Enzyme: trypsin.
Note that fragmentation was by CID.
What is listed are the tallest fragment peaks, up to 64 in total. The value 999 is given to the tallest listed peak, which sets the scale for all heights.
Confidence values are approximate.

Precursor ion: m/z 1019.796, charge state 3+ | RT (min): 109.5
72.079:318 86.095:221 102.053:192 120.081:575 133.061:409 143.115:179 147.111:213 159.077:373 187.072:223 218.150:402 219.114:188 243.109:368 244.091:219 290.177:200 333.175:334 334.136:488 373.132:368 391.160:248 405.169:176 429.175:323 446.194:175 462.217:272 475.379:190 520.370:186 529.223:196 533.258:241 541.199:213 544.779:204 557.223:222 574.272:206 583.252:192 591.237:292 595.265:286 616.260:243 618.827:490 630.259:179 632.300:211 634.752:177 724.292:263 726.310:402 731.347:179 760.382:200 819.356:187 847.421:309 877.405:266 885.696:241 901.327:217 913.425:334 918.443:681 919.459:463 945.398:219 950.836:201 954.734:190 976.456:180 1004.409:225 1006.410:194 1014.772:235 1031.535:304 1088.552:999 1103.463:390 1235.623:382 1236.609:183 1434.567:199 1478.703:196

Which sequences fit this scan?
DAQNQFDNAVEAFEGGEFGLASNLAEDAK (very strong)

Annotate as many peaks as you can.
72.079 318 imm V
86.095 221 imm L/I
102.053 192 imm E
120.081 575 imm F
133.061 409 ?
143.115 179 ?
147.111 213 y1
159.077 373 a2
187.072 223 b2
218.150 402 y2
219.114 188 ?
243.109 368 int QN
244.091 219 int EGG
290.177 200 ?
333.175 334 y3
334.136 488 int FEG
373.132 368 int EGGE
391.160 248 int QFD
405.169 176 ?
429.175 323 b4
446.194 175 ?
462.217 272 y4
475.379 190 ?
520.370 186 ?
529.223 196 ?
533.258 241 y5
541.199 213 ?
544.779 204 y11^2
557.223 222 b5
574.272 206 ?
583.252 192 ?
591.237 292 ?
595.265 286 ?
616.260 243 ?
618.827 490 ?
630.259 179 ?
632.300 211 ?
634.752 177 ?
724.292 263 ?
726.310 402 ?
731.347 179 y15-NH3^2
760.382 200 y7
819.356 187 ?
847.421 309 y8
877.405 266 ?
885.696 241 ?
901.327 217 ?
913.425 334 y18^2
918.443 681 y9
919.459 463 ?
945.398 219 ?
950.836 201 ?
954.734 190 ?
976.456 180 ?
1004.409 225 b9
1006.410 194 ?
1014.772 235 ?
1031.535 304 y10
1088.552 999 y11
1103.463 390 b10
1235.623 382 y12
1236.609 183 ?
1434.567 199 ?
1478.703 196 y15

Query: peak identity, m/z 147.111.
m/z 147.111 = y1; the last residue (K), charge 1+.

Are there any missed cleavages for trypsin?
None were missed.

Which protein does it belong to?
Uncharacterized protein (BM92_12045, M0IRM1), residues 189 to 217 (not unique: other genes encoding it, 1).